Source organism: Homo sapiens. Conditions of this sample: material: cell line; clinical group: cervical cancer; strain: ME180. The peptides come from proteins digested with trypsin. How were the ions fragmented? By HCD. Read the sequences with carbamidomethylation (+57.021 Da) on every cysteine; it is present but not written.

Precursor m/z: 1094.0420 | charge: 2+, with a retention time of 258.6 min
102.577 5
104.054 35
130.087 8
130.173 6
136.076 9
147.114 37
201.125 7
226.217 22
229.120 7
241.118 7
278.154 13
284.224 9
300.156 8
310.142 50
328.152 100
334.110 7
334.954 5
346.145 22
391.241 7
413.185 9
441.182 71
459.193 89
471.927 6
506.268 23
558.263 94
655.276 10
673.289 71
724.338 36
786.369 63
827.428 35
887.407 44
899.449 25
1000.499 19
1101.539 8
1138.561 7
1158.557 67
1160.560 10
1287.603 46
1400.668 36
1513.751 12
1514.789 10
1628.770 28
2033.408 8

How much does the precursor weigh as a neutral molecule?
Computed: 2186.069 Da. Method: (m/z − 1.00728) × 2.

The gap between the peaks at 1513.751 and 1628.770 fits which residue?
The gap is 115.019, which matches aspartate (D), residue mass 115.027.

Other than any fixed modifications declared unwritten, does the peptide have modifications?
Negative.

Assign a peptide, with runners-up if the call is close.
1. LQSMVDLLEGTLYSMDLMK (90%)

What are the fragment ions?
* 104.054 = immonium M
* 130.087 = y1-NH3
* 136.076 = immonium Y
* 147.114 = y1
* 278.154 = y2
* 300.156 = int(LEG)
* 334.110 = int(SMD)
* 346.145 = int(MVD)
* 391.241 = y3
* 506.268 = y4
* 724.338 = y6
* 887.407 = y7
* 1000.499 = y8
* 1101.539 = y9
* 1158.557 = y10
* 1287.603 = y11
* 1400.668 = y12
* 1513.751 = y13
* 1628.770 = y14

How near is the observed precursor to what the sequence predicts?
A theoretical m/z of 1094.0409 puts the error at +1.0 ppm.

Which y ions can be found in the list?
y1, y2, y3, y4, y6, y7, y8, y9, y10, y11, y12, y13 and y14.

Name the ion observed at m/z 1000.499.
The ion y8 accounts for m/z 1000.499: the last 8 residues (LYSMDLMK), charge 1+.

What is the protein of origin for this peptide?
Olfactomedin-like protein 2A (OLFML2A, Q68BL7), residues 119 to 137.